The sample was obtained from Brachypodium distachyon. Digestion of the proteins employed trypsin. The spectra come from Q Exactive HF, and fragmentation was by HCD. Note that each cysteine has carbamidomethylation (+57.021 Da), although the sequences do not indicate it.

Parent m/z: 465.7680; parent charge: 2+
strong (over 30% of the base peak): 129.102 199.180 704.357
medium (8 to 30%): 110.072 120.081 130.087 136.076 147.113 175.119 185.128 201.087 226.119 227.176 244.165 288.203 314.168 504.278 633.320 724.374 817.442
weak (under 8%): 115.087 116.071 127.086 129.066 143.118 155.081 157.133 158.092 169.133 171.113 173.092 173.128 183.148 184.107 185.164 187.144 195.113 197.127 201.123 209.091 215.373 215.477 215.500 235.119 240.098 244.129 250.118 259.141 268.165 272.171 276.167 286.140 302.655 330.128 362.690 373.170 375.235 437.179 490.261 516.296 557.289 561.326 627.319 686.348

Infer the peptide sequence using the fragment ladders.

The neutral mass is 929.521 Da for the 2+ precursor at m/z 465.7680.

We read the y series from the C-terminus, starting from water plus a proton (19.018):
y1 175.119: +156.101 = R
y2 276.167: +101.048 = T
y3 375.235: +99.068 = V
y4 504.278: +129.043 = E
y5 633.320: +129.042 = E
y6 704.357: +71.037 = A
y7 817.442: +113.085 = L/I
Subtract the last y ion from the whole peptide (MH+): 113.09 = L/I

The spectrum matches ILAEEVTR, whose calculated mass is 929.518 Da. These steps cannot tell L from I.

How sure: 99%
Fragment ions: 175.119 -> y1, 276.167 -> y2, 375.235 -> y3, 504.278 -> y4, 633.320 -> y5, 704.357 -> y6, 817.442 -> y7, 227.176 -> b2, 158.092 -> y1-NH3, 259.141 -> y2-NH3, 244.129 -> y4-NH3++, 686.348 -> y6-H2O, 199.180 -> a2, 157.133 -> LA-CO internal, 173.092 -> AE-CO internal, 173.128 -> VT-CO internal, 185.128 -> LA internal, 201.087 -> AE internal, 201.123 -> VT internal, 330.128 -> AEE internal